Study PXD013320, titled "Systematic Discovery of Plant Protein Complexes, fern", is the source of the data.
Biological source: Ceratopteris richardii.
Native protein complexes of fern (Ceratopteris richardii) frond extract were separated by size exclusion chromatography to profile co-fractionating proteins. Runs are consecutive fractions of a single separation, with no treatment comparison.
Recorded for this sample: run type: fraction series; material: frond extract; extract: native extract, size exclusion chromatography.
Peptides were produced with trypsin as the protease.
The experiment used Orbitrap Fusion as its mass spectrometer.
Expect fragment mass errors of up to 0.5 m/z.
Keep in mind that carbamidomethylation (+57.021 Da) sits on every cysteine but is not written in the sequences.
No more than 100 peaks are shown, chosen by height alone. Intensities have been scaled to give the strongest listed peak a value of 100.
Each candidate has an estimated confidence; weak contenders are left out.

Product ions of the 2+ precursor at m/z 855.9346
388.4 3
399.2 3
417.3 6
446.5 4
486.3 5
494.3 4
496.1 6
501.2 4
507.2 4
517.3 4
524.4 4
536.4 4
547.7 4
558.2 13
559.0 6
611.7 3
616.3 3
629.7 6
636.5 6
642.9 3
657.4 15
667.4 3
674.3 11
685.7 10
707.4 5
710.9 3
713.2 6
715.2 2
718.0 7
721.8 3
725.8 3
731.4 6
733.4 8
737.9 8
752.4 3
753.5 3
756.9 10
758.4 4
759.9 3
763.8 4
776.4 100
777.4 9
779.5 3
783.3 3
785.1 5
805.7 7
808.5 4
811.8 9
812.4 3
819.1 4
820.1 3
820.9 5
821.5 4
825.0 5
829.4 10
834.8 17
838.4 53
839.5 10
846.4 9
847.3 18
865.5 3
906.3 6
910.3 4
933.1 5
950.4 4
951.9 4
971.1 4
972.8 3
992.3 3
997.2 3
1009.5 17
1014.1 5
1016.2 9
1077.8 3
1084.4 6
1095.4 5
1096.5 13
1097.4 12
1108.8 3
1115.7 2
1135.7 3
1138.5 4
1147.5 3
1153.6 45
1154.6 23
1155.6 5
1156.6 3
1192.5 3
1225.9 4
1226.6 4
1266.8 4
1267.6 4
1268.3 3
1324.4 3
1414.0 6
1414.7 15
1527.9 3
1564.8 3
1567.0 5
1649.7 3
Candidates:
- SPIFLGSYDDVEQIK | 99%
Formula: C78H119N17O26 | Error: +2.0 ppm | Cleavages seen: 10 of 14 | Species: Ceratopteris richardii | Observed mass: 1709.855 Da | Stretches of unproven order: S1-I3, F4-L5, Q13-I14
What each peak is:
m/z 388.4: y3
m/z 517.3: y4
m/z 616.3: y5
m/z 731.4: y6
m/z 846.4: y7
m/z 1009.5: y8
m/z 1096.5: y9
m/z 1153.6: y10
m/z 707.4: y12 2+
m/z 558.2: b5
m/z 865.5: b8
m/z 1095.4: b10
m/z 1564.8: b14
m/z 829.4: y7-NH3
m/z 417.3: a4
m/z 674.3: a7
m/z 559.0: b5 13C
m/z 1154.6: y10 13C